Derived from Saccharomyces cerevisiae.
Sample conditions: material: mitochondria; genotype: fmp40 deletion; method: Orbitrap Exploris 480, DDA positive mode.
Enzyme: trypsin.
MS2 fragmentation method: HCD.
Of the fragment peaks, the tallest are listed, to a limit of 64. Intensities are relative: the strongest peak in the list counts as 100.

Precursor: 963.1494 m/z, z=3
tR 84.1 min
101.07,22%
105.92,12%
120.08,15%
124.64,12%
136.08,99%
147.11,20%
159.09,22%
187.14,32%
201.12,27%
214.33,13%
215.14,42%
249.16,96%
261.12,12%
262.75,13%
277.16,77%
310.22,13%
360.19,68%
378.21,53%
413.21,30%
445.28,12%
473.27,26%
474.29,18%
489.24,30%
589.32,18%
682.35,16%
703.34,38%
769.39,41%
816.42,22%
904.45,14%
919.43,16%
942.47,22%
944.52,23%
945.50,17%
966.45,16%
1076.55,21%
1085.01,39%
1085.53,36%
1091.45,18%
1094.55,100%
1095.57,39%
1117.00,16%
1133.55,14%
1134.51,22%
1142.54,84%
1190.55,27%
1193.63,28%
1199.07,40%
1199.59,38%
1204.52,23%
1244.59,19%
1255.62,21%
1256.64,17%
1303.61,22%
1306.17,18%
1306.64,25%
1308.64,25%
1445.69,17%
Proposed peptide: YLTLLN(deam)GEVGSFFHDVPLDLNEHEK
Confidence: 99%
Alternatives: nothing close
Modifications: deamidation on N6
Molecular formula: C132H195N31O42
Calculated monoisotopic mass: 2886.4076 Da
Error: +6.5 ppm
Bonds covered: 14 of 24
Source protein: Inorganic pyrophosphatase, mitochondrial (PPA2, P28239)
Organism: Saccharomyces cerevisiae
Observed mass: 2886.426 Da
Order not shown by the fragments: Y1-L2, G7-V9, G10-F13, P17-D19, L20-E22
Assignments: [(120.08, "immonium F"), (136.08, "immonium Y"), (147.11, "y1"), (187.14, "int(LT-CO)"), (215.14, "int(LT)"), (249.16, "a2"), (277.16, "b2"), (360.19, "b3-H2O"), (378.21, "b3"), (413.21, "y3"), (473.27, "b4-H2O"), (769.39, "y6"), (942.47, "y16²⁺"), (1076.55, "y9-H2O"), (1085.01, "y19²⁺"), (1094.55, "y9"), (1133.55, "y20-H2O²⁺"), (1142.54, "y20²⁺"), (1190.55, "y21-NH3²⁺"), (1193.63, "y10"), (1199.07, "y21²⁺"), (1255.62, "y22²⁺"), (1306.64, "b23²⁺"), (1308.64, "y11"), (1445.69, "y12")]